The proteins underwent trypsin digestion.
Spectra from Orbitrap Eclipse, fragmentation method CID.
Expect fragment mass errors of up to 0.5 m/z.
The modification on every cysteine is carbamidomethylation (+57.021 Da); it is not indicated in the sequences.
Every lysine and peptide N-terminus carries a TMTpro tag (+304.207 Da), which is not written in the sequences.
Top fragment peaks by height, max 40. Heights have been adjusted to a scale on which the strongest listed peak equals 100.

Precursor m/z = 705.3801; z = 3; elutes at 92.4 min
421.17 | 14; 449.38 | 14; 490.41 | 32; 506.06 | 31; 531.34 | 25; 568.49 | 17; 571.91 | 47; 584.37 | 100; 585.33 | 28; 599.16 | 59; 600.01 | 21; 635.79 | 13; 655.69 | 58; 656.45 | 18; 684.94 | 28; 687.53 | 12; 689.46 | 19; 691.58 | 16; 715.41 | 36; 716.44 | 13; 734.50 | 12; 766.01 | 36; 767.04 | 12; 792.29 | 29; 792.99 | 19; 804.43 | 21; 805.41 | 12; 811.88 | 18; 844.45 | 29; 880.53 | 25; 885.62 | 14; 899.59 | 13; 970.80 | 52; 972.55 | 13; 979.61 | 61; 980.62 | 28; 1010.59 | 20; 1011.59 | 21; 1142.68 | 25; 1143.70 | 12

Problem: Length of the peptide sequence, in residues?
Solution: The peptide is 15 residues long.

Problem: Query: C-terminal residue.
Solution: Arginine, i.e. R.

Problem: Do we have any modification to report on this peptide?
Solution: None.

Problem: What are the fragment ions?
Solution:
- y5, 584.37
- y6 +M, 715.41
- y7 +E, 844.45
- y8 +Q, 972.55
- y9^2+ +Y, 568.49
- y13^2+, 792.29
- b2 +LL, 531.34
- b5 +FSD, 880.53
- b6 +V, 979.61
- b6^2+, 490.41
- b7 +Y, 1142.68
- b7^2+, 571.91
- b8^2+ +Q, 635.79
- b10^2+ +EM, 766.01
- b14^2+, 970.80
- b9-H2O^2+, 691.58
- y5 iso1, 585.33
- y6 iso1, 716.44
- b6 iso1, 980.62
- b7 iso1, 1143.70

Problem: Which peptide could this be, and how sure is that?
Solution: LLFSDVYQEMPAQLR, probability 0.99

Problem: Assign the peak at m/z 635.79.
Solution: m/z 635.79 is identified as b8^2+, representing the first 8 residues (LLFSDVYQ), charge 2+.

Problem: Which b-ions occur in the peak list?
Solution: b2, b5, b6, b7, b8, b10 and b14.

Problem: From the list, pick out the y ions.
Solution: y5, y6, y7, y8, y9 and y13.

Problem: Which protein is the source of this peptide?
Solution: 2-oxoisovalerate dehydrogenase subunit alpha, mitochondrial (BCKDHA, P12694), residues 407 to 421.